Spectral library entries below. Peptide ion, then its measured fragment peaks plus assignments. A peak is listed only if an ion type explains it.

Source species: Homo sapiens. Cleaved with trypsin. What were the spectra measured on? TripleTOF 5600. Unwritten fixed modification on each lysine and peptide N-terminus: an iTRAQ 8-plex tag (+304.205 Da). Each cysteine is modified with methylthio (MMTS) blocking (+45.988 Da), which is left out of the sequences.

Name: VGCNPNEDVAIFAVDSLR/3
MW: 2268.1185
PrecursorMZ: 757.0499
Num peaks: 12
175.122 16 y1
305.215 19 intact tag
341.145 30 internal-PNE
375.229 19 y3
404.281 57 b1
589.339 41 y5
660.370 85 y6
724.342 92 b4
807.445 100 y7
920.525 36 y8
991.555 57 y9
1179.506 32 b8
ID confidence: 99%

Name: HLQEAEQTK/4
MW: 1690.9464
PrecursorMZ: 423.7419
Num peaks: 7
110.074 41 imm. H
305.210 67 intact tag
442.265 100 b1
451.314 88 y1
552.361 19 y2
555.357 24 b2
812.457 29 b4
ID confidence: 99%

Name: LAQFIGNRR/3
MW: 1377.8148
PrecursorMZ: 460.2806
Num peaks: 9
158.093 18 y1-NH3
175.119 63 y1
305.212 33 intact tag
418.295 97 b1
489.327 45 b2
502.292 11 y4
617.390 40 b3
745.403 12 y6-NH3
1378.824 100 prec
ID confidence: 99%

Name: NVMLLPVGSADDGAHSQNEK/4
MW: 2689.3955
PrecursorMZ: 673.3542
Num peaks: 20
104.053 9 imm. M
110.072 11 imm. H
169.134 39 internal-PV-CO
197.130 10 internal-PV
254.149 7 internal-PVG
305.211 5 intact tag
419.256 47 b1
451.315 15 y1
490.330 13 a2
518.321 83 b2
621.370 8 a3
649.361 97 b3
694.405 7 y3
762.445 100 b4
847.535 3 a5
875.526 38 b5
909.490 16 y5
1046.557 5 y6
1619.758 13 y13
1815.886 7 y15
ID confidence: 99%

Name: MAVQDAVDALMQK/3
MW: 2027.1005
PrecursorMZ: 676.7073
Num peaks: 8
305.211 58 intact tag
451.315 87 y1
562.356 77 y2-NH3
606.356 68 b3
710.418 59 y3
734.428 29 b4
849.441 100 b5
920.483 78 b6
ID confidence: 99%